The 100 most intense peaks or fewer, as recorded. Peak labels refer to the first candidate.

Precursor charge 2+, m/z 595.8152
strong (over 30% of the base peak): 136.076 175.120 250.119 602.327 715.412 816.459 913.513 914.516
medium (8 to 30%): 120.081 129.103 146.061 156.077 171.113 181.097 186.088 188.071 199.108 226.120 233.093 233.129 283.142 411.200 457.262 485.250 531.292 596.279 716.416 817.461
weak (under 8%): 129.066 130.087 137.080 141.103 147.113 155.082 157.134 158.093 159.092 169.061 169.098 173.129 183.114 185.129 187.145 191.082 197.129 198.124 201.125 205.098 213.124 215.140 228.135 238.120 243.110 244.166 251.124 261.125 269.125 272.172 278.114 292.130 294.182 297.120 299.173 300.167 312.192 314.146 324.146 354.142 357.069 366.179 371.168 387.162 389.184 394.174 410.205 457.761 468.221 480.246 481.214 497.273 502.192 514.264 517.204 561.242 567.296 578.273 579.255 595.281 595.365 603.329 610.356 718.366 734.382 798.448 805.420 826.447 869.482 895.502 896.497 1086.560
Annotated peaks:
y8	913.513
a2	250.119
imm. Y	136.076
y7	816.459
y6	715.412
y5	602.327
y8 M+1	914.516
y1	175.120
internal PT-CO	171.113
internal PT-H2O	181.097
internal PT	199.108
y7 M+1	817.461
y4	531.292
internal AN	186.088
y8^2	457.262
y6 M+1	716.416
internal YP-CO	233.129
internal PTL-H2O	294.182
a2 M+1	251.124
y8-H2O	895.502
y5 M+1	603.329
imm. Y M+1	137.080
b2	278.114
internal YP	261.125
y1-NH3	158.093
internal TL-CO	187.145
y4-NH3	514.264
internal LA-CO	157.134
y8^2 M+1	457.761
internal PTL	312.192
internal LA	185.129
internal PTLANI	610.356
y7-H2O	798.448
internal NI	228.135
internal PTLAN	497.273
internal TL	215.140
internal TL-H2O	197.129
internal LAN	299.173
Rank 1: NYPTLANIER
Match confidence: 99%
Formula: C52H83N15O17
Theoretical neutral mass: 1189.6091 Da
Mass error: +5.6 ppm
Bonds covered: 6 of 9
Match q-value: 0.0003
Source protein: FMR1-interacting protein NUFIP1 (NUFIP1, Q9UHK0)
Residues: 246-255
Taxon: Homo sapiens
Observed mass: 1189.616 Da
Residues the ladder does not order: N1-Y2, N7-E9

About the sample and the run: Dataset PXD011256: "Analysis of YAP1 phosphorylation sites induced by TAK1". In terms of species, the sample is from Homo sapiens. Conditions of this sample: strain: HEK293T; material: cells; genotype: Flag-YAP with HA-TAK1 overexpression; extract: anti-Flag immunoprecipitate (YAP). The peptides come from proteins digested with trypsin. Recorded with HCD fragmentation (instrument: LTQ Orbitrap Elite).